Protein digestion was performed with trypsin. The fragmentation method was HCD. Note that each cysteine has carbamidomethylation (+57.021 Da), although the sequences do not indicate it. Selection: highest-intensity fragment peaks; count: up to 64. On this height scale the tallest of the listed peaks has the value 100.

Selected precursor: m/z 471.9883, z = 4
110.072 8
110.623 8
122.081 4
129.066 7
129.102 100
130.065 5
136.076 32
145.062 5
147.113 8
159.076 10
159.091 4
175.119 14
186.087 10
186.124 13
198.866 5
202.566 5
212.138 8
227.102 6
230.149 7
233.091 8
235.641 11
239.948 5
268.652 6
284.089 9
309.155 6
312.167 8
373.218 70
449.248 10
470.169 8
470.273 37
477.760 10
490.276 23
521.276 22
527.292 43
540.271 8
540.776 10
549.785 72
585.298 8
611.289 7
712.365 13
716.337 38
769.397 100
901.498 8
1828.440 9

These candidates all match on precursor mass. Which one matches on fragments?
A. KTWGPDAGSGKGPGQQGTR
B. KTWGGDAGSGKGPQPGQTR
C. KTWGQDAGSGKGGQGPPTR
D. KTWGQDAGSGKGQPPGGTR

C. Matched b and y ions by option: 2 for A, 4 for B, 14 for C and 10 for D.

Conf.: very strong, 99%
Fragment matches: 129.066 = internal-AG | 145.062 = internal-GS | 159.091 = immonium W | 175.119 = y(1) | 186.087 = internal-GQ | 186.124 = internal-GK | 212.138 = b(2)-H2O | 230.149 = b(2) | 235.641 = y(4)²⁺ | 373.218 = y(3) | 449.248 = y(9)²⁺ | 470.273 = y(4) | 477.760 = y(10)²⁺ | 521.276 = y(11)²⁺ | 527.292 = y(5) | 540.776 = y(12)-H2O²⁺ | 549.785 = y(12)²⁺ | 585.298 = y(13)²⁺ | 712.365 = y(7) | 716.337 = b(6) | 769.397 = y(8)